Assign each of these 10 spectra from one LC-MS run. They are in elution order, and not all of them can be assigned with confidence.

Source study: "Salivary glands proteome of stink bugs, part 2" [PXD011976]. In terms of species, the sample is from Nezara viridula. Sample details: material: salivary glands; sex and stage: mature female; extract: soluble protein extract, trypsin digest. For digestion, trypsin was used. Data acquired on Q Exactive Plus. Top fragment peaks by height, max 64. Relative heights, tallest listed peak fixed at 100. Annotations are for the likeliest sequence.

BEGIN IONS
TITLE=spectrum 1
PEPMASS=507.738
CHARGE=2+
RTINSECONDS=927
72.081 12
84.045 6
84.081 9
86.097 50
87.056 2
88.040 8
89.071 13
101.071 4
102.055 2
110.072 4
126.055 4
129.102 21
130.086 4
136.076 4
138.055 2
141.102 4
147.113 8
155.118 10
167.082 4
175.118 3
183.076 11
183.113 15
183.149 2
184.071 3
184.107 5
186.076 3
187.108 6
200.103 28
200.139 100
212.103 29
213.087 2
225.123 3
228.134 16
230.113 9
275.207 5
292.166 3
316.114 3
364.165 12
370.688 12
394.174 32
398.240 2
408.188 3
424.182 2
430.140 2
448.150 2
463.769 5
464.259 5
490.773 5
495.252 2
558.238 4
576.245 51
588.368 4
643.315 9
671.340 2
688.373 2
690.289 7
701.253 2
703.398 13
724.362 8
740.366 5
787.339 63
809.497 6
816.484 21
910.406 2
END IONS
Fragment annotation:
147.11  y1
364.17  y3
576.25  y5
690.29  y6
787.34  y7
394.17  y7^2
228.13  b2
129.10  y1-H2O
130.09  y1-NH3
558.24  y5-H2O
87.06  a1
200.14  a2
184.11  internal PN-CO
212.10  internal PN
213.09  internal PD
424.18  internal PNPD
430.14  internal PDGC[Carbamidomethyl]
84.08  immonium K-NH3
86.10  immonium L/I
88.04  immonium D
Suggested sequence: NLPNPDGC[Carbamidomethyl]K
Assignment confidence: 99%
Also possible: n/a
Backbone bonds with an ion: 5 of 8; Organism: Nezara viridula; Precursor neutral mass: 1013.461 Da

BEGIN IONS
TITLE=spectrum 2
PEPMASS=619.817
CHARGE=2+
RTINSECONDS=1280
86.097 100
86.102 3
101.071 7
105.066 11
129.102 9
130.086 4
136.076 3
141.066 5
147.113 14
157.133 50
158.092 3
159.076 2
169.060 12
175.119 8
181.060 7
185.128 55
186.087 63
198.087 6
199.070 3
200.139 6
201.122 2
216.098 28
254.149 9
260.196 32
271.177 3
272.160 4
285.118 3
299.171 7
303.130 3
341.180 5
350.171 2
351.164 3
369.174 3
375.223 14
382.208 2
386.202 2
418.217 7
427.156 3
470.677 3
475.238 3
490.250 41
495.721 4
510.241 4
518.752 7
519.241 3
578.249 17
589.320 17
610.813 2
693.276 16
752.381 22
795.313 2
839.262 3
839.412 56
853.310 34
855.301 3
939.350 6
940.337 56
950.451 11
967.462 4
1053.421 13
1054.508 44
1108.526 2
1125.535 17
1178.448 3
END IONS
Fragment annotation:
147.11  y1
260.20  y2
375.22  y3
490.25  y4
589.32  y5
752.38  y6
839.41  y7
967.46  y8
1054.51  y9
1125.54  y10
185.13  b2
272.16  b3
129.10  y1-H2O
130.09  y1-NH3
950.45  y8-NH3
475.24  y8-H2O^2
518.75  y9-H2O^2
519.24  y9-NH3^2
254.15  b3-H2O
382.21  b4-H2O
157.13  a2
610.81  prec-H2O^2
141.07  internal AS-H2O
159.08  internal AS
198.09  internal SQ-H2O
216.10  internal SQ
285.12  internal SQS-H2O
303.13  internal SQS
350.17  internal SYV
86.10  immonium L/I
101.07  immonium Q
136.08  immonium Y
Suggested sequence: IASQSYVN[Deamidated]DLK
Assignment confidence: 99%
Also possible: n/a
Backbone bonds with an ion: 10 of 10; Precursor neutral mass: 1237.619 Da

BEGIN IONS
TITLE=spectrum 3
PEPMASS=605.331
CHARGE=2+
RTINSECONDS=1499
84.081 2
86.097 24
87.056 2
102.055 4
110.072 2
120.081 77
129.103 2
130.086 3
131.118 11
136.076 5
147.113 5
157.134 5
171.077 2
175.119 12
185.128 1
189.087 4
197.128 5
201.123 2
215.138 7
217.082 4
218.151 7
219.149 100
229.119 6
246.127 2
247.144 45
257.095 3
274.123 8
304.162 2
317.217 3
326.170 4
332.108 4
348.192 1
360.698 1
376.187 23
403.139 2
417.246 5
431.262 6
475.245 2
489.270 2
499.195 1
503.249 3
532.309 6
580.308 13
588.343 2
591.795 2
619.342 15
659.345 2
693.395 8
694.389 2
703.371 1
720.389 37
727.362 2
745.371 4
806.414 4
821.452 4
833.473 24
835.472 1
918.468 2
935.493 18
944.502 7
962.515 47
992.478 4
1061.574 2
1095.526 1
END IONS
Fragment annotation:
147.11  y1
218.15  y2
317.22  y3
431.26  y4
532.31  y5
619.34  y6
720.39  y7
360.70  y7^2
833.47  y8
962.52  y9
1061.57  y10
247.14  b2
376.19  b3
489.27  b4
129.10  y1-H2O
130.09  y1-NH3
201.12  y2-NH3
944.50  y9-H2O
659.35  b6-H2O
219.15  a2
348.19  a3
171.08  internal TS-H2O
189.09  internal TS
197.13  internal IT-H2O
215.14  internal IT
229.12  internal VE
84.08  immonium K-NH3
86.10  immonium L/I
87.06  immonium N
102.06  immonium E
120.08  immonium F
Suggested sequence: FVEITSTNVAK selected as M+1
Assignment confidence: 99%
Also possible: n/a
Backbone bonds with an ion: 10 of 10; Organism: Nezara viridula; Precursor neutral mass: 1208.647 Da (M+1 peak)

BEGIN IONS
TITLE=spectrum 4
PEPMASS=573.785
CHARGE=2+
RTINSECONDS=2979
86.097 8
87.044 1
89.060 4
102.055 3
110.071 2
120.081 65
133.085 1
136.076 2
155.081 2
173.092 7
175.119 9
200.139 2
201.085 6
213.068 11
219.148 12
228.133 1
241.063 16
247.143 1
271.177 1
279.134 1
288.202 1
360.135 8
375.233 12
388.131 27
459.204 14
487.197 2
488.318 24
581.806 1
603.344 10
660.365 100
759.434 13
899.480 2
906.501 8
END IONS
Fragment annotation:
175.12  y1
288.20  y2
375.23  y3
488.32  y4
603.34  y5
660.37  y6
759.43  y7
906.50  y8
241.06  b2
388.13  b3
487.20  b4
271.18  y2-NH3
213.07  a2
360.14  a3
459.20  a4
219.15  internal FV-CO
247.14  internal FV
86.10  immonium L/I
120.08  immonium F
Suggested sequence: C[Pyro-carbamidomethyl]PFVGDISIR
Assignment confidence: 75%
Also possible: n/a
Precursor neutral mass: 1145.555 Da

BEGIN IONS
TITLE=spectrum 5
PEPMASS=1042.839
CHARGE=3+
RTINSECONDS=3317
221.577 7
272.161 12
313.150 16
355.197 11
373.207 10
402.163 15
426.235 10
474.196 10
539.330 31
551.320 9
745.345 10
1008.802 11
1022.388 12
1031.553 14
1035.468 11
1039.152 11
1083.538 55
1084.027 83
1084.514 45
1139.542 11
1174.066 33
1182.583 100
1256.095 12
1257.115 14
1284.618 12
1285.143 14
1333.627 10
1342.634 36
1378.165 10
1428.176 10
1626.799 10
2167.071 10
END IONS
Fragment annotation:
551.32  y5
1031.55  y9
1626.80  y14
1083.54  y19^2
1182.58  y21^2
1256.10  y22^2
1284.62  y23^2
1428.18  y26^2
272.16  b3
373.21  b4
1174.07  y21-NH3^2
1333.63  y24-NH3^2
355.20  b4-H2O
426.24  b5-H2O
745.35  b8-H2O
313.15  internal TPN
Suggested sequence: SAITAN[Deamidated]GFPTPNEAQYEGFVHTLEYAGIK
Assignment confidence: 90%
Also possible: n/a
Backbone bonds with an ion: 9 of 28; Organism: Nezara viridula; Precursor neutral mass: 3125.495 Da

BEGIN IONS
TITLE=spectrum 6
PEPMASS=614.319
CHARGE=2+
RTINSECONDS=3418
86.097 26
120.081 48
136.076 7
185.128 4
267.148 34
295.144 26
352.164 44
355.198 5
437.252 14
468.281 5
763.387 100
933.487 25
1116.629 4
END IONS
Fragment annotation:
763.39  y6
933.49  y8
295.14  b2
352.16  b3
267.15  a2
86.10  immonium L/I
120.08  immonium F
Suggested sequence: FFGIPAWSFR
Assignment confidence: 75%
Also possible: n/a
Precursor neutral mass: 1226.623 Da

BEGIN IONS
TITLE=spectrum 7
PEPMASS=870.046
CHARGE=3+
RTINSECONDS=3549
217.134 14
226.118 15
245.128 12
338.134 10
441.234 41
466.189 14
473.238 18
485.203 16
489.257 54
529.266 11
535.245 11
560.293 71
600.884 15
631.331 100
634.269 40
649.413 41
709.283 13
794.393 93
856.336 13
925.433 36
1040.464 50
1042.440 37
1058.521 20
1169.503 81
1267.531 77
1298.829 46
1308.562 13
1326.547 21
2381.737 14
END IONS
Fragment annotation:
489.26  y3
560.29  y4
631.33  y5
794.39  y6
925.43  y7
1040.46  y8
1169.50  y9
1326.55  b12
338.13  b3-H2O
485.20  b4-H2O
217.13  internal PF-CO
245.13  internal PF
473.24  internal PFLN[Deamidated]
Suggested sequence: EEPFLN[Deamidated]GSSSNYIEDMYAAWQR
Assignment confidence: 75%
Also possible: EEPFLNGSSSN[Deamidated]YIEDMYAAWQR (confidence 15%)
Organism: Nezara viridula; Precursor neutral mass: 2607.116 Da

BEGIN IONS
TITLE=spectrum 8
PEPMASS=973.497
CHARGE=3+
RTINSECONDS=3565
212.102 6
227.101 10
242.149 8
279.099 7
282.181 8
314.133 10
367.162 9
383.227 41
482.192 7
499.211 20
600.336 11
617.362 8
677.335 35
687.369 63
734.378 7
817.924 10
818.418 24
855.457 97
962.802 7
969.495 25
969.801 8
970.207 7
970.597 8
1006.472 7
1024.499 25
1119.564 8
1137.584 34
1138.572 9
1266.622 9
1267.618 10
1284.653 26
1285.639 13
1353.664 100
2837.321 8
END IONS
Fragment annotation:
687.37  y7
855.46  y9
969.50  y10
1353.66  y14
677.34  y14^2
817.92  y17^2
242.15  b2
617.36  b5
1024.50  b8
1137.58  b9
1284.65  b10
600.34  b5-NH3
1119.56  b9-H2O
1267.62  b10-NH3
212.10  internal NP
227.10  internal PE
279.10  internal YD
282.18  internal PAL
314.13  internal PES
499.21  internal PESAN
Suggested sequence: QLLYVYDELFPALPESANPAPASDLGK
Assignment confidence: 90%
Also possible: n/a
Backbone bonds with an ion: 9 of 26; Organism: Nezara viridula; Precursor neutral mass: 2917.469 Da

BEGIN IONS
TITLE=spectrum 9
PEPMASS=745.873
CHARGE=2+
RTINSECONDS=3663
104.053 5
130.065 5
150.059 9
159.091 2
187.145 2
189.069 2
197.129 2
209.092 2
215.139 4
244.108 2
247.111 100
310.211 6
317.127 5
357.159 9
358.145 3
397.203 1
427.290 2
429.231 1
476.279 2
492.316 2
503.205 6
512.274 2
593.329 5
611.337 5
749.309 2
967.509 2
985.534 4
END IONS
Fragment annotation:
150.06  y1
247.11  y2
749.31  y6
215.14  b2
427.29  b4
985.53  b9
357.16  y3-H2O
358.15  y3-NH3
197.13  b2-H2O
310.21  b3-H2O
611.34  b6-H2O
187.15  a2
189.07  internal GM
244.11  internal WG
317.13  internal GMQ
429.23  internal TIVD
503.21  internal WGMQ
104.05  immonium M
159.09  immonium W
Suggested sequence: LTIVDSIWGMQPM
Assignment confidence: 99%
Also possible: n/a
Backbone bonds with an ion: 6 of 12; Organism: Nezara viridula; Precursor neutral mass: 1489.731 Da

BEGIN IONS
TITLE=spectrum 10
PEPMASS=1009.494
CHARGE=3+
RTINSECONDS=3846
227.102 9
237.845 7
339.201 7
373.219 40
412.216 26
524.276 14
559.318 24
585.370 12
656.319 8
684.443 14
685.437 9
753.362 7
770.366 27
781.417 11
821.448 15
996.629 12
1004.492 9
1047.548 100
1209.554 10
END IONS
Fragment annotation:
559.32  y5
821.45  y7
1047.55  y9
524.28  y9^2
656.32  b7
770.37  b8
227.10  internal PE
339.20  internal PIQ
412.22  internal PSLN
Suggested sequence: GVSDPSLNPIQFFEEGNFPEYVANNIK selected as M+1
Assignment confidence: 60%
Also possible: n/a
Precursor neutral mass: 3025.460 Da (M+1 peak)